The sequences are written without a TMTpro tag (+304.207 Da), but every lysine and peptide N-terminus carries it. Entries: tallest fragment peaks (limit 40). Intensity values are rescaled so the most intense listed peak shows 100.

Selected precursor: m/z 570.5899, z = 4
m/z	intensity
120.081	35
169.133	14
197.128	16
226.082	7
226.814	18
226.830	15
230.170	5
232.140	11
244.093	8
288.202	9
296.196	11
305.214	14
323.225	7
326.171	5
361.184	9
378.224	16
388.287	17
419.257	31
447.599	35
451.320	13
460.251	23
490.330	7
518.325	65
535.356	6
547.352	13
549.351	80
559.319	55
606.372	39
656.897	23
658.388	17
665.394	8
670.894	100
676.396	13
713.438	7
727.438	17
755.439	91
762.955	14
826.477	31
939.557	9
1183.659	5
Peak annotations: y2 = 232.140, y3 = 361.184, y4 = 460.251, y5 = 559.319, y6 = 658.388, y7 = 755.439, y7 2+ = 378.224, y8 = 826.477, y9 = 939.557, b1 = 419.257, b2 = 518.325, b3 = 665.394, b4 2+ = 549.351, b5 2+ = 606.372, b6 2+ = 670.894, b7 2+ = 727.438, b8 2+ = 762.955, a2 = 490.330, PV-CO internal = 169.133, PV internal = 197.128, NE-H2O internal = 226.082, NE internal = 244.093, PVV internal = 296.196, KN internal = 547.352, KNE internal = 676.396, Imm-F = 120.081, whole tag = 305.214
Rank 1: NVFKNEIAPVVVEGR
Reliability: secure
Alternatives: none close
PTMs: only the fixed ones | Elemental formula: C91[13C]14H173N23[15N]4O28 | Cleavages seen: 13 of 14 | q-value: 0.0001 | Protein match: Probable acetyl-CoA acetyltransferase (Bd2095, Q6MLB9) | Residues: 193-207 | Taxon: Bdellovibrio bacteriovorus | Measured neutral mass: 2278.330 Da

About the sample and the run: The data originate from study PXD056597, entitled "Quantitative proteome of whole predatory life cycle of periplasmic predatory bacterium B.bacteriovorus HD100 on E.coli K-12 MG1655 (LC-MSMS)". organism=Bdellovibrio bacteriovorus HD100. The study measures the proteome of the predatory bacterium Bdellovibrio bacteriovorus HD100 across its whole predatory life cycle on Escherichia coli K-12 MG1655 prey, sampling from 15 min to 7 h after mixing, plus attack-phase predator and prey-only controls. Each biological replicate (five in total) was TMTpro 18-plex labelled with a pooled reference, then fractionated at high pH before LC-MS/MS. The sample: strain: HD100 and K-12 MG1655; material: cell pellet; genotype: wild type; medium: Ca/HEPES buffer. Proteins were proteolysed with trypsin. Spectra from Orbitrap Fusion Lumos.